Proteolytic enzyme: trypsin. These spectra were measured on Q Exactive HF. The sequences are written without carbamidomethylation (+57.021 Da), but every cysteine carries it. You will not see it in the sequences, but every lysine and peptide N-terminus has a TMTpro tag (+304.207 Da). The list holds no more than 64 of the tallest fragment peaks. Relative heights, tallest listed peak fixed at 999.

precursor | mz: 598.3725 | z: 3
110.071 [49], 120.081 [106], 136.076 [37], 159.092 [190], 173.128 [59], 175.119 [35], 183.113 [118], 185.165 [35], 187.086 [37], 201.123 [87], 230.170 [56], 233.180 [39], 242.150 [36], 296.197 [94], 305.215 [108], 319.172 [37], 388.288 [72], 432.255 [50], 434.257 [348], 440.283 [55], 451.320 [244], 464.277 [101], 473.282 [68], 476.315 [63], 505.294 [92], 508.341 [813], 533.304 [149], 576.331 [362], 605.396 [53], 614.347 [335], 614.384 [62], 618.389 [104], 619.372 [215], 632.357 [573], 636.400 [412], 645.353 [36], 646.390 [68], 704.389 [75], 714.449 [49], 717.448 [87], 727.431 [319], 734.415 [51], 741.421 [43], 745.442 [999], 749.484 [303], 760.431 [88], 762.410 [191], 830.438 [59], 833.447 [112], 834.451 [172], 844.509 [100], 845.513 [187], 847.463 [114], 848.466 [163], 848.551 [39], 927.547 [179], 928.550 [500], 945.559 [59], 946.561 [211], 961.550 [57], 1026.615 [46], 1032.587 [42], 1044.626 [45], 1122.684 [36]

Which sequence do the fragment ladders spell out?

Given a precursor m/z of 598.3725 and a charge of 3+, the neutral mass equals 1792.096 Da.

y series | from C-terminus | start H2O + H+ (19.018):
y1 451.320: +432.302 = K(+304.21)
y2 508.341: +57.021 = G
y3 636.400: +128.059 = Q
y4 749.484: +113.084 = L/I
y5 848.551: +99.067 = V
What remains between the final y ion and the whole peptide (MH+)? 944.55 = an unresolved gap

The b ions, taken from the N-terminus, build up from a proton (1.007):
b1 434.257: +433.250 = E with the terminal +304.21
b3 632.357: +198.100 = a gap that could be P + T
b4 745.442: +113.085 = L/I
b5 844.509: +99.067 = V
b6 945.559: +101.050 = T
b7 1044.626: +99.067 = V

Sequence with mass gaps: E[198.100 Da]LVTVLQGK. Any L could be I.

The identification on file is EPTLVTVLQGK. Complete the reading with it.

198.100 = PT (calculated 198.100)
The whole peptide comes to 1792.096 Da, against 1792.096 measured.

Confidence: very strong, 99%
Identified fragments:
451.320	y1
508.341	y2
636.400	y3
749.484	y4
848.551	y5
434.257	b1
632.357	b3
745.442	b4
844.509	b5
945.559	b6
1044.626	b7
618.389	y3-H2O
619.372	y3-NH3
614.347	b3-H2O
727.431	b4-H2O
927.547	b6-H2O
1026.615	b7-H2O
717.448	a4
173.128	internal VT-CO
183.113	internal VT-H2O
201.123	internal VT
242.150	internal LQ
305.215	tag ion